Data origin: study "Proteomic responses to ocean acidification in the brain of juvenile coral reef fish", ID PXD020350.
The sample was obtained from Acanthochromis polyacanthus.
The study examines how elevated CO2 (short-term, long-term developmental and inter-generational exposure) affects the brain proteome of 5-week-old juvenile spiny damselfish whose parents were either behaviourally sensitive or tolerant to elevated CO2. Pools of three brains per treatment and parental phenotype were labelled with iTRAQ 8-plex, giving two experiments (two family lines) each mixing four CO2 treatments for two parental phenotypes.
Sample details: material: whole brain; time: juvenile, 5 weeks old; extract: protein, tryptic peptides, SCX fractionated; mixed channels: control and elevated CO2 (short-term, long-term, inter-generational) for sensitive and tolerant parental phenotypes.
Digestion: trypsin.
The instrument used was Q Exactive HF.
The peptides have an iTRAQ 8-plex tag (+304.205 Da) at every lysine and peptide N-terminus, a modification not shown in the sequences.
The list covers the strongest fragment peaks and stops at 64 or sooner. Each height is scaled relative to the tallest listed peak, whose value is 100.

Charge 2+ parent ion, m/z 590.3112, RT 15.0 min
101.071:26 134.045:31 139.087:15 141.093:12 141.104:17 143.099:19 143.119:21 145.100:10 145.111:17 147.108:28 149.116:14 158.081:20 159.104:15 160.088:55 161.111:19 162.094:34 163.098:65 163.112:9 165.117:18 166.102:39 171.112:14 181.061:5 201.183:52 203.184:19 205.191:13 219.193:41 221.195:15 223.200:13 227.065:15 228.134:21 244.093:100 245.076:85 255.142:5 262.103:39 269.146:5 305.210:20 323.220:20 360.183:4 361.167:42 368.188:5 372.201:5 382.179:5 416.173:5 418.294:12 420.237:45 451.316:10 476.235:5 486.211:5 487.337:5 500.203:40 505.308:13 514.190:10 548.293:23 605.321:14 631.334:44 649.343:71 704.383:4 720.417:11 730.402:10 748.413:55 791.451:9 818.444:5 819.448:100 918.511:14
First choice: DQTVAVQD (99%)
PTMs: only the fixed ones | Molecular formula: C42[13C]7H82N13[15N]O19 | Theoretical neutral mass: 1178.6086 Da | Mass error: -0.6 ppm | Bonds covered: 7 of 7 | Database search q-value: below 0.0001 | From protein: Brain abundant membrane attached signal protein 1 (A0A3Q1H150) | Protein's organism: Acanthochromis polyacanthus | Precursor neutral mass: 1178.608 Da | Stretches of unproven order: none
Peak identities: 134.045 y1 +D; 262.103 y2 +Q; 361.167 y3 +V; 420.237 b1 +D; 548.293 b2 +Q; 649.343 b3 +T; 748.413 b4 +V; 819.448 b5 +A; 918.511 b6 +V; 244.093 y2-H2O; 245.076 y2-NH3; 631.334 b3-H2O; 730.402 b4-H2O; 720.417 a4; 791.451 a5; 171.112 int(VA); 228.134 int(VQ); 101.071 imm. Q; 305.210 cleaved tag